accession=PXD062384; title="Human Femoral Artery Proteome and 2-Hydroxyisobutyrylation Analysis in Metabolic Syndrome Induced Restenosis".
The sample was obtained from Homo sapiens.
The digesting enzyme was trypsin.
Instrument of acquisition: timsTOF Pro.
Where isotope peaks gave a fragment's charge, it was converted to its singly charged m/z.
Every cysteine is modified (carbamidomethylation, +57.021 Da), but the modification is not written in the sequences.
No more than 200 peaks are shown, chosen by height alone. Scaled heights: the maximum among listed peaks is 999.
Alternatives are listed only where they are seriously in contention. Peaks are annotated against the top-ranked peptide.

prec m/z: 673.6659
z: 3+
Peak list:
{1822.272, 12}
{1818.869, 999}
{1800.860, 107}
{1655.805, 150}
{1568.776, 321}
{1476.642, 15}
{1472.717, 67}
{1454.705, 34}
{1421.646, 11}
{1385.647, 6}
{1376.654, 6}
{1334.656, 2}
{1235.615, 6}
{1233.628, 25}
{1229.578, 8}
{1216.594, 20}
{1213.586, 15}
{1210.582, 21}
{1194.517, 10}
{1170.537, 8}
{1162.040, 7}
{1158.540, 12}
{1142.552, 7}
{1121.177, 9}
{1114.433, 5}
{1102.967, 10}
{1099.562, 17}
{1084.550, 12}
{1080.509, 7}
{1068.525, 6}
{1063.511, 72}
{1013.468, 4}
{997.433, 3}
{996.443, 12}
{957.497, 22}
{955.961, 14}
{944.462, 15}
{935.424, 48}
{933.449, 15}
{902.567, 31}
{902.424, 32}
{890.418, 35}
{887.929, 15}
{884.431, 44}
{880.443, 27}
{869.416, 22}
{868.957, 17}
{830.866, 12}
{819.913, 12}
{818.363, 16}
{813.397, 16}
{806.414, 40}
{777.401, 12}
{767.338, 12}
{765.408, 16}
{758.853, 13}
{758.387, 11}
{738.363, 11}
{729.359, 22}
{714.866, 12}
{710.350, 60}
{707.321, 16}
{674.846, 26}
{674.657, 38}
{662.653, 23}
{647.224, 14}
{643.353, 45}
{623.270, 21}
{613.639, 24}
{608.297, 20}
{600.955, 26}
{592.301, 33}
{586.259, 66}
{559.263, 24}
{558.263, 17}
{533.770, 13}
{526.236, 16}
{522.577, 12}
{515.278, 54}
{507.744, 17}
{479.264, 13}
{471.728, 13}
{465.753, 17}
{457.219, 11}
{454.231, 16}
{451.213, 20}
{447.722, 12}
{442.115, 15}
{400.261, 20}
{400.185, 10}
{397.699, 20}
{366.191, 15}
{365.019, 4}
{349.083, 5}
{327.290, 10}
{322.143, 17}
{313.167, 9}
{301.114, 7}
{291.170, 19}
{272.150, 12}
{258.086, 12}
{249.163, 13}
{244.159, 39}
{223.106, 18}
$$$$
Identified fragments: 301.114 internal-QDG, 313.167 y6-H2O(2+), 400.185 internal-QDGV, 400.261 y4, 451.213 b4, 515.278 y5, 533.770 b10-H2O(2+), 608.297 y11-H2O(2+), 643.353 y6, 806.414 y7, 1063.511 y9, 1084.550 b10, 1213.586 b11, 1216.594 y11-NH3, 1233.628 y11, 1334.656 y12, 1376.654 b12, 1454.705 y13-NH3, 1568.776 y14, 1655.805 y15, 1800.860 y16-H2O, 1818.869 y16
Candidate: SIYSPHTGIQEYQDGVPK (0.99)
Matched intensity: 57%
Cleavages seen: 11 of 17
Source protein: Carboxypeptidase Q (CPQ, Q9Y646)
Taxon: Homo sapiens
Neutral mass: 2017.976 Da
Cleavage: one end was not made by the enzyme
Residues the ladder does not order: S1-I2, P5-H6, G8-I9, G15-K18